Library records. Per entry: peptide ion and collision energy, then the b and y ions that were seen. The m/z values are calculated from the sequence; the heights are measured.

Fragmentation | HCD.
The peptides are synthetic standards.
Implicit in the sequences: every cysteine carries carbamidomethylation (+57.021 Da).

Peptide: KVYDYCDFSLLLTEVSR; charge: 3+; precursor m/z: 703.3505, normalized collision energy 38
175.119 ... 211 y1
228.171 ... 36 b2
262.151 ... 103 y2
361.219 ... 254 y3
391.234 ... 61 b3
490.262 ... 298 y4
506.261 ... 154 b4
589.745 ... 39 b9^2
591.310 ... 984 y5
669.324 ... 98 b5
704.394 ... 999 y6
817.478 ... 486 y7
829.355 ... 70 b6
930.562 ... 125 y8
944.382 ... 224 b7
1017.594 ... 107 y9
1091.450 ... 41 b8
1178.482 ... 132 b9
1291.566 ... 95 b10
1404.650 ... 26 b11

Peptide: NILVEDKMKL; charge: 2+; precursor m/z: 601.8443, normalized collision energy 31
132.102 ... 23 y1
228.134 ... 999 b2
260.197 ... 130 y2
341.218 ... 468 b3
382.205 ... 13 y6^2
391.237 ... 59 y3
431.739 ... 49 y7^2
440.287 ... 51 b4
472.250 ... 92 b8^2
488.281 ... 163 y8^2
519.332 ... 156 y4
536.297 ... 10 b9^2
544.823 ... 37 y9^2
569.329 ... 21 b5
634.359 ... 144 y5
684.356 ... 11 b6
763.402 ... 383 y6
812.451 ... 13 b7
862.470 ... 662 y7
943.492 ... 44 b8
975.554 ... 963 y8
1088.638 ... 5 y9

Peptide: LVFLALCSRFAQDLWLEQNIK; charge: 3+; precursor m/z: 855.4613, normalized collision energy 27
147.113 ... 230 y1
213.160 ... 487 b2
360.228 ... 228 b3
374.240 ... 192 y3
631.341 ... 236 y5
744.425 ... 429 y6
761.398 ... 250 b13^2
930.504 ... 378 y7
954.475 ... 403 y15^2
1011.017 ... 375 y16^2
1046.536 ... 999 y17^2
1103.078 ... 331 y18^2
1176.612 ... 694 y19^2

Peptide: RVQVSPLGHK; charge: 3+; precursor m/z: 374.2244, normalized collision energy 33
147.113 ... 46 y1
192.621 ... 87 b3^2
242.156 ... 3 b4^2
256.177 ... 227 b2
276.169 ... 95 y5^2
284.172 ... 137 y2
285.672 ... 87 b5^2
319.685 ... 14 y6^2
341.193 ... 248 y3
384.235 ... 999 b3
454.277 ... 174 y4
483.304 ... 472 b4
551.330 ... 433 y5
570.336 ... 114 b5
638.362 ... 78 y6
737.430 ... 8 y7
837.494 ... 6 b8

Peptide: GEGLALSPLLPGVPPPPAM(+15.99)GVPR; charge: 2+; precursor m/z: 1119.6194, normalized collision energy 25
272.172 ... 22 y2
428.214 ... 27 b5
541.298 ... 45 b6
628.330 ... 95 b7
644.348 ... 44 y13^2
700.890 ... 14 y14^2
725.383 ... 15 b8
805.958 ... 99 y16^2
838.467 ... 138 b9
840.440 ... 13 y8
849.474 ... 66 y17^2
937.492 ... 37 y9
951.551 ... 418 b10
1026.587 ... 12 y21^2
1034.545 ... 999 y10
1048.604 ... 18 b11
1133.614 ... 22 y11
1190.635 ... 22 y12
1204.694 ... 405 b13
1287.688 ... 928 y13
1301.746 ... 29 b14
1400.772 ... 67 y14
1610.909 ... 259 y16
1697.941 ... 72 y17
1811.025 ... 14 y18

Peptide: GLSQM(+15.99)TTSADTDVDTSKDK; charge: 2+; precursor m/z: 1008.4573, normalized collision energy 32
262.140 ... 224 y2
477.267 ... 239 y4
533.239 ... 247 b5
578.314 ... 597 y5
693.341 ... 999 y6
792.410 ... 353 y7
815.859 ... 232 y15^2
907.437 ... 237 y8
923.405 ... 759 y17^2
1123.511 ... 576 y10
1194.548 ... 291 y11
1281.580 ... 908 y12
1382.628 ... 543 y13
1483.676 ... 308 y14